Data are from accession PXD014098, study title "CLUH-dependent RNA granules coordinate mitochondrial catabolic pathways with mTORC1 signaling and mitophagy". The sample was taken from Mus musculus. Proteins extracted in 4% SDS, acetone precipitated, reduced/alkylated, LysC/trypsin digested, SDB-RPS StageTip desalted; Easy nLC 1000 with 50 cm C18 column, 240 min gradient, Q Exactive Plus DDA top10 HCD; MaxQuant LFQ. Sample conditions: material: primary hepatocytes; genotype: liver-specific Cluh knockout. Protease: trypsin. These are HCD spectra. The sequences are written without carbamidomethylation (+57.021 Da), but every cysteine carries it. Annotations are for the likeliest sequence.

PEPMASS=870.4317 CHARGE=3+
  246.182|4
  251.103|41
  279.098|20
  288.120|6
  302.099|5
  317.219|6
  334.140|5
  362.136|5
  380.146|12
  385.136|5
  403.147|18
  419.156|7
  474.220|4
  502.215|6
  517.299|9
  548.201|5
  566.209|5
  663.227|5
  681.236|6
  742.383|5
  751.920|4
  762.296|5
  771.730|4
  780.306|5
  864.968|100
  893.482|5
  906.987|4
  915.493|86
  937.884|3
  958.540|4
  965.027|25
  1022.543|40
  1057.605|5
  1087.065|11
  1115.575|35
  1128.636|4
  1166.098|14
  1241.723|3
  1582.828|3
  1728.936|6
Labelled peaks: y2+ 246.182, y3+ 317.219, y5+ 517.299, y9+ 958.540, y10+ 1057.605, y11+ 1128.636, y12+ 1241.723, y14++ 751.920, y16+ 1728.936, y16++ 864.968, y17++ 915.493, y18++ 965.027, y19++ 1022.543, y20++ 1087.065, y21++ 1115.575, y22++ 1166.098, b2+ 279.098, b3+ 380.146, b5+ 566.209, b6+ 681.236, b7+ 780.306, y17-NH3++ 906.987, b3-H2O+ 362.136, b4-H2O+ 419.156, b5-H2O+ 548.201, b6-H2O+ 663.227, b7-H2O+ 762.296, a2+ 251.103, int. TGE 288.120, int. GED 302.099, int. TGED 403.147
Likeliest peptide: DYTGEDVTPENFLAVLRGDAEAVK - confident
Chemical formula: C114H177N29O41 | Theoretical neutral mass: 2608.2657 Da | Explained intensity: 93% | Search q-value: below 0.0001 | From protein: Legumain (Lgmn, O89017) | Taxon: Mus musculus | Precursor neutral mass: 2608.273 Da | Order taken from the database: D1-Y2, P9-E10, N11-F12, L16-D19, A20-E21, V23-K24